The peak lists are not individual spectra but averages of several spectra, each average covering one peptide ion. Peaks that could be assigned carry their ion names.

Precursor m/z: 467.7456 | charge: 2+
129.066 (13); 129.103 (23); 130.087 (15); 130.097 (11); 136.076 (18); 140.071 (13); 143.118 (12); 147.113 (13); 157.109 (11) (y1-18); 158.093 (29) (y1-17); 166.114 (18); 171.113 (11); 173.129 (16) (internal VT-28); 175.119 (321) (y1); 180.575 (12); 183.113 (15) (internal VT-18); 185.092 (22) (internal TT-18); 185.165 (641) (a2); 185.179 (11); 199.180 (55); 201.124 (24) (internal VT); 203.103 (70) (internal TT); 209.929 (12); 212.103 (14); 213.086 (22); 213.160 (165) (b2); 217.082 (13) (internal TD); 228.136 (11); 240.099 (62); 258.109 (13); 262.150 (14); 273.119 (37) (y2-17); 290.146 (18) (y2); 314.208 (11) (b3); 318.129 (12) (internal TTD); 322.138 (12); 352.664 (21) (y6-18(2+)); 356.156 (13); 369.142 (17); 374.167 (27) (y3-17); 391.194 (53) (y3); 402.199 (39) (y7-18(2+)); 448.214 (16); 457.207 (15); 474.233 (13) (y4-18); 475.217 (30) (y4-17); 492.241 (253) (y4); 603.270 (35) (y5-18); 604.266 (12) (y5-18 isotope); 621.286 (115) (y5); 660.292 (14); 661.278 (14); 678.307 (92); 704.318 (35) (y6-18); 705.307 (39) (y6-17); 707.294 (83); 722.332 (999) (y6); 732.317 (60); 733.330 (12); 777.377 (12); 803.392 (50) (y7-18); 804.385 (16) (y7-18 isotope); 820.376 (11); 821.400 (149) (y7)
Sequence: IVTETTDR, probability 99%
Mods: none; Intensity explained: 82%; Bond coverage: 7 of 7; Species: Escherichia coli; Order not fixed by the main ion series: none

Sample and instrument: The biological material was derived from Escherichia coli. Peptide fragmentation: HCD.